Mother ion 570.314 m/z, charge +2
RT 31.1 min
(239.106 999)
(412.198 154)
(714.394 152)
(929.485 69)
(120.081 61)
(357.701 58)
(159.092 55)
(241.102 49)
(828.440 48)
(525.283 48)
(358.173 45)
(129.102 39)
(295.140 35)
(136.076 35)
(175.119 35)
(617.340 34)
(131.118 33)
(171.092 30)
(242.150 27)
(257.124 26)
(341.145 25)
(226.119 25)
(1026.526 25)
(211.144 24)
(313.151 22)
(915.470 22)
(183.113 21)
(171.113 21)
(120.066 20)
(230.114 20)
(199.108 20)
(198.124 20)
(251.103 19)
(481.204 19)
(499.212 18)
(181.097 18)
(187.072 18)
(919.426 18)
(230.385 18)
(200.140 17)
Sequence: IPTNPPPTFR 99%
Modifications: none
Matched intensity: 22%
Backbone bonds with an ion: 5 of 9
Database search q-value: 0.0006
Assigned peaks:
(239.106 999) "?"
(412.198 154) "?"
(714.394 152) "y6"
(929.485 69) "y8"
(120.081 61) "imm(F)"
(357.701 58) "y6++"
(159.092 55) "?"
(241.102 49) "?"
(828.440 48) "y7"
(525.283 48) "?"
(358.173 45) "?"
(129.102 39) "?"
(295.140 35) "internal PTN-H2O"
(136.076 35) "?"
(175.119 35) "y1"
(617.340 34) "y5"
(131.118 33) "?"
(171.092 30) "?"
(242.150 27) "?"
(257.124 26) "?"
(341.145 25) "?"
(226.119 25) "?"
(1026.526 25) "?"
(211.144 24) "b2"
(313.151 22) "internal PTN"
(915.470 22) "?"
(183.113 21) "?"
(171.113 21) "?"
(120.066 20) "?"
(230.114 20) "?"
(199.108 20) "?"
(198.124 20) "?"
(251.103 19) "?"
(481.204 19) "?"
(499.212 18) "?"
(181.097 18) "?"
(187.072 18) "?"
(919.426 18) "?"
(230.385 18) "?"
(200.140 17) "?"

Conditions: Biological source: Homo sapiens. Study of adaptive kinome responses to the farnesyltransferase inhibitor tipifarnib in an HRAS Q61K mutant fusion-negative rhabdomyosarcoma cell line. Cells were exposed to 100 nM tipifarnib for 24 or 48 hours, and active kinases were captured by multiplexed kinase inhibitor beads for LC-MS profiling. Recorded for this sample: strain: SMS-CTR; material: rhabdomyosarcoma cell line; genotype: HRAS Q61K mutant; extract: multiplexed kinase inhibitor bead enrichment. The peptides come from proteins digested with trypsin. Recorded with HCD fragmentation (instrument: Q Exactive HF).